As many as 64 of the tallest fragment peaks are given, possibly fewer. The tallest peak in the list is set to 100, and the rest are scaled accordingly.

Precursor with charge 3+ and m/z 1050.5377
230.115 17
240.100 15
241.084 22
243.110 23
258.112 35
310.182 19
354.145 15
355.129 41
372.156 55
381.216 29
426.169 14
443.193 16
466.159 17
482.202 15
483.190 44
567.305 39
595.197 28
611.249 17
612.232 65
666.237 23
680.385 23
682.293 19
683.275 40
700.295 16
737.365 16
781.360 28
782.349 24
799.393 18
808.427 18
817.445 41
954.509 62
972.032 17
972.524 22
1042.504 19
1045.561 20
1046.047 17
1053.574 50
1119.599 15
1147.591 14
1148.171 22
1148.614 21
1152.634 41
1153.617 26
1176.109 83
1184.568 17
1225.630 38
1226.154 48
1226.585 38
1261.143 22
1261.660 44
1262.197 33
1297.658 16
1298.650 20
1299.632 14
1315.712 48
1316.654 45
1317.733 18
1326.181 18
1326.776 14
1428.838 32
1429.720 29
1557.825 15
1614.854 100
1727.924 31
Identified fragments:
230.12  a(2)
240.10  b(2)-H2O
241.08  b(2)-NH3
243.11  NQ internal
258.11  b(2)
310.18  y(2)
354.15  b(3)-H2O
355.13  b(3)-NH3
372.16  b(3)
381.22  y(3)
443.19  NQEA internal
482.20  b(4)-H2O
483.19  b(4)-NH3
567.31  y(4)
611.25  b(5)-H2O
612.23  b(5)-NH3
680.39  y(5)
682.29  b(6)-H2O
683.28  b(6)-NH3
700.30  b(6)
781.36  b(7)-H2O
782.35  b(7)-NH3
817.45  y(6)
954.51  y(7)
972.03  y(16)++
1045.56  y(17)++
1053.57  y(8)
1147.59  y(19)++
1152.63  y(9)
1176.11  y(20)++
1225.63  y(21)++
1226.59  b(22)-H2O++
1261.14  y(22)++
1298.65  y(10)-NH3
1315.71  y(10)
1316.65  y(23)-H2O++
1557.83  y(12)
1614.85  y(13)
1727.92  y(14)
Possible peptides:
1) QENQEAVGGFFSQIGELYVVHHLWAYK	almost certain
Modified residues: none | Molecular formula: C147H209N37O41 | Theoretical neutral mass: 3148.5407 Da | Error: +16.1 ppm | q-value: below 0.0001 | Source protein: Protein NipSnap homolog 1 (NIPSNAP1, Q9BPW8) | Measured neutral mass: 3148.591 Da | Order not fixed by the main ion series: Q1-E2, Q4-E5, G9-F10, S12-Q13, E16-L17, Y26-K27

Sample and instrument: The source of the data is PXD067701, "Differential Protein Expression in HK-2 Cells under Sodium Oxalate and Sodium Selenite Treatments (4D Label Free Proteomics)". Sample from Homo sapiens. Experimental condition: strain: HK-2; material: cells; treatment: sodium oxalate. Digest: trypsin. Instrument used: Q Exactive. Fragmentation used: HCD.